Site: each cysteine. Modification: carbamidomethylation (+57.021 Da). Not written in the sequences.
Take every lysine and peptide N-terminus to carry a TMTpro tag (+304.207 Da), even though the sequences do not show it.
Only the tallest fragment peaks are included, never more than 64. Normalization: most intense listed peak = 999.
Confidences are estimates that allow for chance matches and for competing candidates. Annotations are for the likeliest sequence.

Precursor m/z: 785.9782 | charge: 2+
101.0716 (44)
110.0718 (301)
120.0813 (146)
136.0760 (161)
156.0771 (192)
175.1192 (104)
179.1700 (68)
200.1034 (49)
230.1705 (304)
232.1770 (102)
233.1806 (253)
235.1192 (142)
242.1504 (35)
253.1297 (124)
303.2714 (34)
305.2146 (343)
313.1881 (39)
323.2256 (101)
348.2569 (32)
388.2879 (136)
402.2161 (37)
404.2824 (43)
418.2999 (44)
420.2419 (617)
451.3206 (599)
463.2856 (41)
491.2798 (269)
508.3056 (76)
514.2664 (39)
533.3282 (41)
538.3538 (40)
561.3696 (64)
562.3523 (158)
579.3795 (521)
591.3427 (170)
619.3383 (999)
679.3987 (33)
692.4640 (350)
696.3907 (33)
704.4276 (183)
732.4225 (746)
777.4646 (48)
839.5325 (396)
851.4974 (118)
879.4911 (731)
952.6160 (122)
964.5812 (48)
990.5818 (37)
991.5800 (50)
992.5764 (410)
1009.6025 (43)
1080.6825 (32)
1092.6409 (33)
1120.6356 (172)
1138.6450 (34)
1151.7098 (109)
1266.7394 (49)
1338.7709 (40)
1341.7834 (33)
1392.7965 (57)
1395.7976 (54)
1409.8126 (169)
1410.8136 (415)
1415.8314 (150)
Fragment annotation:
* 451.32 = y1 +K
* 579.38 = y2 +Q
* 692.46 = y3 +I
* 839.53 = y4 +F
* 952.62 = y5 +I
* 1080.68 = y6 +Q
* 1151.71 = y7 +A
* 420.24 = b1 +D
* 491.28 = b2 +A
* 619.34 = b3 +Q
* 732.42 = b4 +I
* 879.49 = b5 +F
* 992.58 = b6 +I
* 1120.64 = b7 +Q
* 561.37 = y2-18
* 562.35 = y2-17
* 463.29 = a2
* 591.34 = a3
* 704.43 = a4
* 851.50 = a5
* 964.58 = a6
* 1092.64 = a7
* 777.46 = p-17^2
* 200.10 = internal AQ
* 242.15 = internal QI
* 313.19 = internal AQI
* 101.07 = imm Q
* 120.08 = imm F
* 305.21 = cleaved tag
Proposed peptide: DAQIFIQK
Match confidence: possible, 50%
Other contenders: DAQLFIQK - possible, 50%
These differ only by I and L, which have the same mass.

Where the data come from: In terms of species, the sample is from Homo sapiens. Sample details: material: cells; health: childhood B cell precursor acute lymphoblastic leukemia; extract: soluble protein after heat treatment; fraction: 55. Proteins were subjected to digestion with trypsin. Acquisition details: instrument Q Exactive HF, fragmentation HCD.